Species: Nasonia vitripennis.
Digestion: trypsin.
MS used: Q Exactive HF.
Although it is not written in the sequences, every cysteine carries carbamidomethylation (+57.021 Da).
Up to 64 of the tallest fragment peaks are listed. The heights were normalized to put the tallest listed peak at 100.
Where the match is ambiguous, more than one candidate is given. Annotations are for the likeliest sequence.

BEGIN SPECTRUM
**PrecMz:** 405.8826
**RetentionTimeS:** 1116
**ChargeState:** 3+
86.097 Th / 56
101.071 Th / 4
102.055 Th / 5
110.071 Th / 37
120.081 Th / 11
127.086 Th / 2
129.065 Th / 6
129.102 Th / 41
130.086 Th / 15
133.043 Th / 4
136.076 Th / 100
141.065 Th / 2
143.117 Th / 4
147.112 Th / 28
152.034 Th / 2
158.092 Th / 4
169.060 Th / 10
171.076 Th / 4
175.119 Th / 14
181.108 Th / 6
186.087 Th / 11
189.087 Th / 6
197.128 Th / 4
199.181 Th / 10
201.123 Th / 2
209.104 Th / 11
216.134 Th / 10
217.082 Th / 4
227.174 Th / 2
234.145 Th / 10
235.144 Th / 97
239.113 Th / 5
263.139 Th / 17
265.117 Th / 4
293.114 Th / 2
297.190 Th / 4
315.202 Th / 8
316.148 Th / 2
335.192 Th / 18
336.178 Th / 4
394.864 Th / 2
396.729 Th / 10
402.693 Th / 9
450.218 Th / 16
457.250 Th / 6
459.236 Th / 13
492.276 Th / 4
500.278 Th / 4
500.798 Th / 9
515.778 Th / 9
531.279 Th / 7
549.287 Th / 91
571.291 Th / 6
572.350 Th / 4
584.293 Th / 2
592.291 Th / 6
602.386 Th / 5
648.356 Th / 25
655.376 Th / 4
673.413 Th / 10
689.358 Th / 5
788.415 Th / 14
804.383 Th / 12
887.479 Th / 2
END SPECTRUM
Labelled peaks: 86.097 = Imm-L/I, 175.119 = y1, 459.236 = y7(2+), 804.383 = y6, 186.087 = b2, 169.060 = b2-17, 402.693 = y6(2+), 515.778 = y8(2+), 571.291 = y9-17(2+), 102.055 = Imm-E, 689.358 = y5, 336.178 = y5-18(2+), 101.071 = Imm-Q, 158.092 = a2
Candidates:
* GQLLDEQKER, probability 0.99
Elemental formula: C50H86N16O19 | Calculated mass: 1214.6255 Da | Precursor error: +0.4 ppm | Intensity explained: 19% | Cleavages seen: 5 of 9